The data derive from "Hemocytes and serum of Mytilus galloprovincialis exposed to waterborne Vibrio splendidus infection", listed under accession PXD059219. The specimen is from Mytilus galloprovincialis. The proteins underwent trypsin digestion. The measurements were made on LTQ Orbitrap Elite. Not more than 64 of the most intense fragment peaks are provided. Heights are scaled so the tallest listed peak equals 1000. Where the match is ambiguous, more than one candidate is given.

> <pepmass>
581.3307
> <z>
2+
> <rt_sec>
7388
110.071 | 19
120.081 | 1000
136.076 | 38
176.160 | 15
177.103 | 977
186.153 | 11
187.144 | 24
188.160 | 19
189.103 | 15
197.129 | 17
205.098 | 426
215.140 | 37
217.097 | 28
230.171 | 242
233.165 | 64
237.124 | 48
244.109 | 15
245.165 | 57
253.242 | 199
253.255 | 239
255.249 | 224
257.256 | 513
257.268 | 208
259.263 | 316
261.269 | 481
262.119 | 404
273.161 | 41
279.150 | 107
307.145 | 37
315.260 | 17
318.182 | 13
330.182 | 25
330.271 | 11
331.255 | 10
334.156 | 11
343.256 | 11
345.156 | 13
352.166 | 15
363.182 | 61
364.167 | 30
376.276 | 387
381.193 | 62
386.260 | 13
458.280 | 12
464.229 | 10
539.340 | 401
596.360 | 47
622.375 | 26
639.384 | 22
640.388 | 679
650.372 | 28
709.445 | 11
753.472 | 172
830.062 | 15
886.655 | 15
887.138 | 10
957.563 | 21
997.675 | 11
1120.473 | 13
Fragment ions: 376.276 (y1); 539.340 (y2); 640.388 (y3); 753.472 (y4); 957.563 (y6); 205.098 (b2); 262.119 (b3); 622.375 (y3-18); 244.109 (b3-18); 177.103 (a2); 187.144 (internal IT-28); 197.129 (internal IT-18); 215.140 (internal IT); 318.182 (internal GFI); 352.166 (internal FGF); 120.081 (imm F); 136.076 (imm Y); 230.171 (tag ion)
First choice: GFGFITYK(+229.16)
P(correct): 0.99
Could also be: -
Error: +3.1 ppm; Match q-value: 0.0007; Stretches of unproven order: G1-F2